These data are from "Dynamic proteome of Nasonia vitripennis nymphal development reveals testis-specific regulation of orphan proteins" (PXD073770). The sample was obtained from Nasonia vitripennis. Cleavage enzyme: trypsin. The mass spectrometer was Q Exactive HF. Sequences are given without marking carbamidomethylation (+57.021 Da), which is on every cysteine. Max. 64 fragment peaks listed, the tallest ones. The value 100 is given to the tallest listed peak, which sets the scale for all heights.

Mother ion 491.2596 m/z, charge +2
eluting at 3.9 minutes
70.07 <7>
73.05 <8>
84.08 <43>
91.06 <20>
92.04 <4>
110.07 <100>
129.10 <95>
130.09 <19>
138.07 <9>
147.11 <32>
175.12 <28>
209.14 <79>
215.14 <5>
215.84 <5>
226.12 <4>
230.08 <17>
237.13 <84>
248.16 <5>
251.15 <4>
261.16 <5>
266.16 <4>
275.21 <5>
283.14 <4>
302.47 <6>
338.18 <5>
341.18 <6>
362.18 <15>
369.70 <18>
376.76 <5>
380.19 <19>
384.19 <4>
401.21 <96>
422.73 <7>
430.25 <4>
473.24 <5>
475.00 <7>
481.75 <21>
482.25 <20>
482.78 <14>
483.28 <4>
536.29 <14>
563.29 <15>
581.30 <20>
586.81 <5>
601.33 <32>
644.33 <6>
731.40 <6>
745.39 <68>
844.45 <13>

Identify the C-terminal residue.
That is arginine (R).

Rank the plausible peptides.
HVTKDPER (firm)

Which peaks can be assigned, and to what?
  175.12 y1+
  401.21 y3+
  644.33 y5+
  745.39 y6+
  844.45 y7+
  422.73 y7++
  237.13 b2+
  338.18 b3+
  581.30 b5+
  384.19 y3-NH3+
  563.29 b5-H2O+
  209.14 a2+
  341.18 int KDP
  70.07 Imm-P
  84.08 Imm-K-NH3
  110.07 Imm-H